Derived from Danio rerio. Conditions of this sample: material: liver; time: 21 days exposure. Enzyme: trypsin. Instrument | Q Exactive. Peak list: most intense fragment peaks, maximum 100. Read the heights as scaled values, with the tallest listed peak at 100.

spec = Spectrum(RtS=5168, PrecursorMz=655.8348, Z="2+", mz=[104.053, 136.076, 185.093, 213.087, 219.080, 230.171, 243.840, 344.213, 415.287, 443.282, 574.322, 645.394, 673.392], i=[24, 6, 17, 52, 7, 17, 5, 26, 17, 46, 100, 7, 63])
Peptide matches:
1. [+229.1629]-NVMVIPDMY | fairly high
Precursor error: -4.8 ppm
Backbone bonds with an ion: 4 of 8
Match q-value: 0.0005
Precursor neutral mass: 1309.655 Da
Peptide ends: one end was not made by the enzyme
Assignments: imm M = 104.053; imm Y = 136.076; int(PD-CO) = 185.093; int(PD) = 213.087; cleaved tag = 230.171; b1 = 344.213; a2 = 415.287; b2 = 443.282; b3 = 574.322; a4 = 645.394; b4 = 673.392